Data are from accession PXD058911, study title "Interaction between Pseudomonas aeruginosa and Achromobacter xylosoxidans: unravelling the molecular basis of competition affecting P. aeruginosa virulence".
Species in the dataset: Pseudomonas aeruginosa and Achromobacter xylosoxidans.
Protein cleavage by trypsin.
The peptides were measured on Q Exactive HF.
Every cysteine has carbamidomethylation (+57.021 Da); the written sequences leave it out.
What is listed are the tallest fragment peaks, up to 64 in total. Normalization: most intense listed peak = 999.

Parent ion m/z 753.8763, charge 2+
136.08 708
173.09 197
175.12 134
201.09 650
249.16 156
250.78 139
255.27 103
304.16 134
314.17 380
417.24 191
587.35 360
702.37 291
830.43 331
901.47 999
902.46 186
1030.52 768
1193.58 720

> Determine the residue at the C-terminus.
That is arginine (R).

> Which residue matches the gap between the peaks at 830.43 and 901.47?
Difference 71.04, in line with alanine (A) (residue mass 71.04).

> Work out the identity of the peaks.
175.12 is y1, 304.16 is y2, 417.24 is y3, 587.35 is y5, 702.37 is y6, 830.43 is y7, 901.47 is y8, 1030.52 is y9, 1193.58 is y10, 201.09 is b2, 314.17 is b3, 173.09 is a2, 136.08 is imm Y

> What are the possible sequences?
EALYEAQDAVLER (99%)

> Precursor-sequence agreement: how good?
A theoretical m/z of 753.8754 puts the error at +1.2 ppm.

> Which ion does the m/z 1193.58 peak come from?
The signal at m/z 1193.58 is annotated y10: the last 10 residues (YEAQDAVLER), charge 1+.

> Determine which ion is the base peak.
The signal at m/z 901.47 corresponds to y8, namely the last 8 residues (AQDAVLER), charge 1+.